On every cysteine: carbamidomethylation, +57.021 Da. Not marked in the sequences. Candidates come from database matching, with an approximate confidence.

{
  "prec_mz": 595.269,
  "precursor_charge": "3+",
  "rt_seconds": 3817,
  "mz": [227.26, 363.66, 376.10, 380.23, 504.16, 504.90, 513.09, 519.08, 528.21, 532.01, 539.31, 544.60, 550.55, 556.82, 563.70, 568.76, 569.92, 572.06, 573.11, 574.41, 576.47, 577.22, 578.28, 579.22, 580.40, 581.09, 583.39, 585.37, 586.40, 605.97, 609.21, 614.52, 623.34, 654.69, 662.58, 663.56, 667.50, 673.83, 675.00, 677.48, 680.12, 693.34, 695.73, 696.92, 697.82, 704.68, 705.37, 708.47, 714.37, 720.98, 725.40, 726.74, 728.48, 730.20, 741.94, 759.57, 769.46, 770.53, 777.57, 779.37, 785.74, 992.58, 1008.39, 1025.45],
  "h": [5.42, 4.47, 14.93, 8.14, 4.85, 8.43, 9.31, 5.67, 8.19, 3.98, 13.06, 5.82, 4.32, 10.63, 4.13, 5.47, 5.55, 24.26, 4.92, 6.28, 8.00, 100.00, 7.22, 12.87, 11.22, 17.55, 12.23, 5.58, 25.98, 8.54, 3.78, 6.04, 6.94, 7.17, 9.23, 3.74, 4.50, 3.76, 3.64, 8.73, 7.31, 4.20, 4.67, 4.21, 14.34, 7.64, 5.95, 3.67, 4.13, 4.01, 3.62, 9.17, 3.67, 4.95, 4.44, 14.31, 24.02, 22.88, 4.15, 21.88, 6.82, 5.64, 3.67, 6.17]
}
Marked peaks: 376.10 is y3, 539.31 is y4, 759.57 is y6, 380.23 is y6 2+, 779.37 is y12 2+, 227.26 is b2, 667.50 is b5, 1025.45 is b8, 513.09 is b8 2+, 623.34 is b10 2+, 579.22 is y5-NH3
Shortlist:
- LISW(kyn)YDNEYGYSNR, tentative, 40%
- something unlisted, tentative, 60%
Measured neutral mass: 1782.785 Da

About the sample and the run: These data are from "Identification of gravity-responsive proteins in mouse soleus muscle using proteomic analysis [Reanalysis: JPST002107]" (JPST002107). The sample was sourced from Mus musculus. Digestion of the proteins employed trypsin. The instrument used was LTQ Orbitrap Elite. Low-resolution MS/MS; allow 0.5 m/z on fragment masses.